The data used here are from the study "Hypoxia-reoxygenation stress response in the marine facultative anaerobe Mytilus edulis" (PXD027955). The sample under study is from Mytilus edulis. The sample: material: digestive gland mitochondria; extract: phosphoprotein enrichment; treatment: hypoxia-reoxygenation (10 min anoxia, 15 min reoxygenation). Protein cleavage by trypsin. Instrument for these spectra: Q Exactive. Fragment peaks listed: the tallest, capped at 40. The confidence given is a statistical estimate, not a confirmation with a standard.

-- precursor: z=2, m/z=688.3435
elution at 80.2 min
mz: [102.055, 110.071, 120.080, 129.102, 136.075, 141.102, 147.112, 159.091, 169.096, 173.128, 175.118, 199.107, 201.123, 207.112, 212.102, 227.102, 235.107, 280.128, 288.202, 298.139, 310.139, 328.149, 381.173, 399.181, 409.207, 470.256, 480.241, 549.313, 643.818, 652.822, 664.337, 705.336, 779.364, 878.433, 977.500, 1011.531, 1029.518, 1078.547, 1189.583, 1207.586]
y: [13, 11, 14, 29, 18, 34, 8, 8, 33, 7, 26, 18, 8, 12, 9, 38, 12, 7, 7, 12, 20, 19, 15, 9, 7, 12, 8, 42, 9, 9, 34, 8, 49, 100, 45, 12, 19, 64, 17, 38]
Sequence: APETVVDDNFIR (confidence 0.99)
Modified residues: none | Molecular formula: C60H94N16O21 | Calculated monoisotopic mass: 1374.6779 Da | Error: -4.0 ppm | Share of listed intensity explained: 81% | Bond coverage: 10 of 11 | Observed mass: 1374.672 Da
Ions assigned:
| m/z | ion |
|---|---|
| 102.055 | imm E |
| 120.080 | imm F |
| 141.102 | a2 |
| 169.096 | b2 |
| 173.128 | int. TV-CO |
| 175.118 | y1 |
| 199.107 | int. PE-CO |
| 201.123 | int. TV |
| 227.102 | int. PE |
| 280.128 | b3-H2O |
| 288.202 | y2 |
| 298.139 | b3 |
| 310.139 | int. PET-H2O |
| 328.149 | int. PET |
| 381.173 | b4-H2O |
| 399.181 | b4 |
| 480.241 | b5-H2O |
| 549.313 | y4 |
| 643.818 | y11-H2O++ |
| 652.822 | y11++ |
| 664.337 | y5 |
| 779.364 | y6 |
| 878.433 | y7 |
| 977.500 | y8 |
| 1078.547 | y9 |
| 1189.583 | y10-H2O |
| 1207.586 | y10 |